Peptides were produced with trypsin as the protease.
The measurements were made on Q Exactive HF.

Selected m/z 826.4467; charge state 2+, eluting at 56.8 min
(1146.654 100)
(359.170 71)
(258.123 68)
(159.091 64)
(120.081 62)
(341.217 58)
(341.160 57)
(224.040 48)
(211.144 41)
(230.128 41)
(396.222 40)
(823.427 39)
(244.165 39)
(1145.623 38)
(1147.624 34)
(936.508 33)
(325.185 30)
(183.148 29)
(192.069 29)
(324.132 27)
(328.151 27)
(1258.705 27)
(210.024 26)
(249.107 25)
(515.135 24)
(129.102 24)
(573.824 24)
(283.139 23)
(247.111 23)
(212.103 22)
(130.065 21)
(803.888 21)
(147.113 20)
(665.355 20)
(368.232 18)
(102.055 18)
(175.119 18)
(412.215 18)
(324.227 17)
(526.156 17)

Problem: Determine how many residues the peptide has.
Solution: 14 residues.

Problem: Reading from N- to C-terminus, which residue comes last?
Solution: Lysine, written K.

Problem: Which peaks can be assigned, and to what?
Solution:
147.11 y1 +K
665.36 y5
823.43 y7 +SA
412.22 y7++
936.51 y8 +L
1146.65 y10 +PL
573.82 y10++
258.12 b2 +WA
359.17 b3 +T
129.10 y1-H2O
341.16 b3-H2O
230.13 a2
183.15 internal-PL-CO
211.14 internal-PL
324.23 internal-PLL
120.08 imm F
159.09 imm W

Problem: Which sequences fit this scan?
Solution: WATFPLLSANIYQK (99%)

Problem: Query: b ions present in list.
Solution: b2 and b3.

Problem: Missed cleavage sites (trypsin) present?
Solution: It has none.